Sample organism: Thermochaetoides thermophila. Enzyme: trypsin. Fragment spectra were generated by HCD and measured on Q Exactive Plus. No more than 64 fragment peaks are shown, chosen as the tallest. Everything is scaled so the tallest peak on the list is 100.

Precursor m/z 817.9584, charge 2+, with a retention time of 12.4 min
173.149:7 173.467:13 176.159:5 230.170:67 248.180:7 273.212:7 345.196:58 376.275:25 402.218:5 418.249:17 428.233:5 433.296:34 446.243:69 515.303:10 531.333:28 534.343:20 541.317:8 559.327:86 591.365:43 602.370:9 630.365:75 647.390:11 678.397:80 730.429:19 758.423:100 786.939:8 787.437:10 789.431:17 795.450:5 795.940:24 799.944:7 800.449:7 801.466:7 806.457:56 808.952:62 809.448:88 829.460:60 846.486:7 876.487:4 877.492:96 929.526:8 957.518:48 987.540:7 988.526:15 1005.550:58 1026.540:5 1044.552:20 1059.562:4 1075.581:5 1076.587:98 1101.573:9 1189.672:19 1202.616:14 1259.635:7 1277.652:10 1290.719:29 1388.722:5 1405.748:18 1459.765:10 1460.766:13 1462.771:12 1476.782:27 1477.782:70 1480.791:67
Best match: (tmt)-DTIAQAQSGTGK(tmt)
Chance of being right: 0.99
Chemical formula: C63[13C]8H121N17[15N]2O24 | Intensity explained: 80% | Bond coverage: 11 of 11 | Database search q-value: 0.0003 | Protein: RNA helicase (CTHT_0027620, G0S768) | Position in protein: 65-76 | Species: Chaetomium thermophilum | Stretches of unproven order: none
Fragment annotation: 376.275 is y1 | 433.296 is y2 | 534.343 is y3 | 591.365 is y4 | 678.397 is y5 | 806.457 is y6 | 877.492 is y7 | 1005.550 is y8 | 1076.587 is y9 | 1189.672 is y10 | 1290.719 is y11 | 345.196 is b1 | 446.243 is b2 | 559.327 is b3 | 630.365 is b4 | 758.423 is b5 | 829.460 is b6 | 957.518 is b7 | 1044.552 is b8 | 1101.573 is b9 | 1202.616 is b10 | 1259.635 is b11 | 789.431 is y6-NH3 | 987.540 is y8-H2O | 988.526 is y8-NH3 | 1059.562 is y9-NH3 | 428.233 is b2-H2O | 541.317 is b3-H2O | 1026.540 is b8-H2O | 418.249 is a2 | 531.333 is a3 | 602.370 is a4 | 730.429 is a5 | 801.466 is a6 | 929.526 is a7 | 808.952 is precursor-H2O^2 | 809.448 is precursor-NH3^2 | 230.170 is whole tag